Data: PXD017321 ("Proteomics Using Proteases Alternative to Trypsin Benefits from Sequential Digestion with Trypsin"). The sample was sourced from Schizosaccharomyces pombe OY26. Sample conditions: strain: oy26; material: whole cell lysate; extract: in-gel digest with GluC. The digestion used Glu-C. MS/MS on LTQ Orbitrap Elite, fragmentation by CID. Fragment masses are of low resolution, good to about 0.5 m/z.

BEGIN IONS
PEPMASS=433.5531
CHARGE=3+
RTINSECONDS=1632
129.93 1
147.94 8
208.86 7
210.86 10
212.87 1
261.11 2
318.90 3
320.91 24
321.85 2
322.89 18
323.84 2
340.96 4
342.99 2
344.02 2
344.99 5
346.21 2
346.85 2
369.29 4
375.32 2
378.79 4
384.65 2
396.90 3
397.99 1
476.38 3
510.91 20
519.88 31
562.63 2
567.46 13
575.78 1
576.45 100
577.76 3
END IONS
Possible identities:
#1 KRQHSADQSLE, probability 90%
Elemental formula: C52H87N19O20 | Monoisotopic mass: 1297.6375 Da | Explained intensity: 67% | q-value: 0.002 | Protein match: Checkpoint signal transducer rad24 (rad24, P42656) | Position in protein: 142-152 | Residues the ladder does not order: K1-S9
Ions assigned:
147.94  y1
322.89  y6-18^2
510.91  b9-18^2
519.88  b9^2
567.46  b10-18^2
576.45  b10^2